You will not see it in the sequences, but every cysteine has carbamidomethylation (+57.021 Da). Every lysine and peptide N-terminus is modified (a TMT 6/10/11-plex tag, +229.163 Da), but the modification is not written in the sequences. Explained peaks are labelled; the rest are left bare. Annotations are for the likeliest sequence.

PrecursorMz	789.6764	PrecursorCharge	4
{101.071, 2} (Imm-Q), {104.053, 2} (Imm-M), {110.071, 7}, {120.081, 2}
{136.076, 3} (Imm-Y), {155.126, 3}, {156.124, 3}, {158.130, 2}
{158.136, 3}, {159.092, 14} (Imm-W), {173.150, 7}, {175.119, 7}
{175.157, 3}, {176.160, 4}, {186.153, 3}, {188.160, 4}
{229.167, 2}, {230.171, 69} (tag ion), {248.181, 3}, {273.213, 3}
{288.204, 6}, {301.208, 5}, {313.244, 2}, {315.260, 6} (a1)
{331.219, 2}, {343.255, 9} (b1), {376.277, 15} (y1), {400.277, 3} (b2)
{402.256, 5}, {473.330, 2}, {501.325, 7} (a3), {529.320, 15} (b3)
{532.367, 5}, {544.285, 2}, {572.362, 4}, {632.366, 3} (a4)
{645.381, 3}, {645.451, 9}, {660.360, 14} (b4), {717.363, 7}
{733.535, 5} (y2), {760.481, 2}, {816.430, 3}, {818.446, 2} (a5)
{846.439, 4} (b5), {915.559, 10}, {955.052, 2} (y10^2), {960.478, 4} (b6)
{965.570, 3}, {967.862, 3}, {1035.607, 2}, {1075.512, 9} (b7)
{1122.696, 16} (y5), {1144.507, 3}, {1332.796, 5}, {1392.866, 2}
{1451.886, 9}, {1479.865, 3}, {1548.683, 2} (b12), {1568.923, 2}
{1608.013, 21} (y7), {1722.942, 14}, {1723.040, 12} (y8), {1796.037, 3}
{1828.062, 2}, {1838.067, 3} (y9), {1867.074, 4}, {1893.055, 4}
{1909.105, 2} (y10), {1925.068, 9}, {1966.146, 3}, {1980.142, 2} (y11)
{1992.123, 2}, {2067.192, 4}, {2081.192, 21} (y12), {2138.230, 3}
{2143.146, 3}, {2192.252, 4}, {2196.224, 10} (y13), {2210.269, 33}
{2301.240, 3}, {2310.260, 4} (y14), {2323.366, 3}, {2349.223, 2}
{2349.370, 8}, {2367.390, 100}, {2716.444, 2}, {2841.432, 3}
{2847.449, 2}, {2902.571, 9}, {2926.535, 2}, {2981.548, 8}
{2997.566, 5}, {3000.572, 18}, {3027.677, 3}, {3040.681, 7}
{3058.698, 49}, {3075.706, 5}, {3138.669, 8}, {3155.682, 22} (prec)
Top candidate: LGEMWNN(+0.98)TAADDKQPYEKK (0.95)
Calculated monoisotopic mass: 3154.6780 Da
Explained intensity: 38%
Bonds covered: 15 of 18
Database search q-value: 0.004
Protein: High mobility group protein B1 (HMGB1, P09429)
Residues: 129-147
Protein's organism: Homo sapiens
Neutral mass: 3154.676 Da

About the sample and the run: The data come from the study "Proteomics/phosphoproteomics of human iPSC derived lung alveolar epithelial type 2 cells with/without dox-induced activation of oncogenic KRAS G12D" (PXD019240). Sample organism: Homo sapiens. The sample: strain: iPSC line with NKX2-1 GFP and SFTPC tdTomato reporters; material: iPSC-derived alveolar epithelial type 2 cells; genotype: doxycycline-inducible KRAS G12D in AAVS1; extract: whole proteome; tmt mix: doxycycline vs vehicle. For digestion, trypsin was used. Measured on Q Exactive HF-X. Multiply charged fragments may be listed at their singly charged m/z, since the data were charge-deconvoluted.